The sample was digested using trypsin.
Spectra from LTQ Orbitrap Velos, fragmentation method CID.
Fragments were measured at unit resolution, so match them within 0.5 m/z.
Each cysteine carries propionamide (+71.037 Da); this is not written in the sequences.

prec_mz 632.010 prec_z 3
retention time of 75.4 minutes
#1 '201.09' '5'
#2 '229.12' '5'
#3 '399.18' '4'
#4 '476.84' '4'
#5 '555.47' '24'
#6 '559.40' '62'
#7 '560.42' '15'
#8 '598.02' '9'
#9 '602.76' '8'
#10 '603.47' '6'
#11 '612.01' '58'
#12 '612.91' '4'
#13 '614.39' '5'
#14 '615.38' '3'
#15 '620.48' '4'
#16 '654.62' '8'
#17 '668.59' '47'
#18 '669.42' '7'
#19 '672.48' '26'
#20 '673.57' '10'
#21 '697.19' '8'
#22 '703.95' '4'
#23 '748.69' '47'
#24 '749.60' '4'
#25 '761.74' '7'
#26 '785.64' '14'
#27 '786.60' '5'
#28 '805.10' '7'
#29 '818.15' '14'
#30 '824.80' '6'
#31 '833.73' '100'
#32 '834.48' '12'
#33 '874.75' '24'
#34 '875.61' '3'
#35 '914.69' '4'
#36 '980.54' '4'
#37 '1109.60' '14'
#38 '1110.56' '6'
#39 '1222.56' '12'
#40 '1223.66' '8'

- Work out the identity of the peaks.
  y15++ (833.73), y5+ (559.40), b11++ (612.01), y13++ (748.69), b12++ (668.59), y6+ (672.48), b16++ (874.75), b10++ (555.47), y5+ M+1 (560.42), b15++ (818.15), b10+ (1109.60), y7+ (785.64), b11+ (1222.56), y6+ M+1 (673.57), b13++ (697.19), b11+ M+1 (1223.66), y14++ (805.10), b10+ M+1 (1110.56), a2+ (201.09), y7+ M+1 (786.60), b2+ (229.12), y8+ (914.69), b4+ (399.18), b9+ (980.54), b6+ (615.38)

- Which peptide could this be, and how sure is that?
  DLGISEHDLELIGELLK [99%]

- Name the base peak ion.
  m/z 833.73: y15++, the last 15 residues (GISEHDLELIGELLK), charge 2+.

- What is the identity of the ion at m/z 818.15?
  m/z 818.15 represents b15++, namely the first 15 residues (DLGISEHDLELIGEL), charge 2+.